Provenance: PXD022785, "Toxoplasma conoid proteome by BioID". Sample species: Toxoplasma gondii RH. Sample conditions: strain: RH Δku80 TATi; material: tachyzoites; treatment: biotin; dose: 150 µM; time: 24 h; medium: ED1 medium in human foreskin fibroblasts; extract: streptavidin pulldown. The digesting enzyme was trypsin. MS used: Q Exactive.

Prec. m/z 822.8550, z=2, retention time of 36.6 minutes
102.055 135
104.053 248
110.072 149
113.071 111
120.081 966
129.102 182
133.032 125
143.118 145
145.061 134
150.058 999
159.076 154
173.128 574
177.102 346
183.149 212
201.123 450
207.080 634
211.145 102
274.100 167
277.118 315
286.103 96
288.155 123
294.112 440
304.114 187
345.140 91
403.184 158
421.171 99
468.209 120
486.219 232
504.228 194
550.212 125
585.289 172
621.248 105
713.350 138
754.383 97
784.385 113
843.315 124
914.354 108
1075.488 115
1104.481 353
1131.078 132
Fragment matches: 150.058 y_1 +M, 207.080 y_2 +G, 294.112 y_3 +S, 843.315 y_8, 914.354 y_9 +A, 201.123 b_2 +TV, 288.155 b_3 +S, 504.228 b_5 +TD, 1075.488 b_12, 486.219 b_5-18, 585.289 b_6-18, 713.350 b_8-18, 784.385 b_9-18, 173.128 a_2, 145.061 int SG, 159.076 int TG, 277.118 int FE, 286.103 int STD-18, 304.114 int STD, 345.140 int ATGD, 403.184 int VSTD, 421.171 int TGDF, 102.055 immonium E, 104.053 immonium M, 120.081 immonium F
Assignment: TVSTDVGAATGDFESGM (0.99)
Molecular formula: C67H105N17O29S; Theoretical neutral mass: 1643.6985 Da; Precursor mass error: -1.8 ppm; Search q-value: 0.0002; Species: Toxoplasma gondii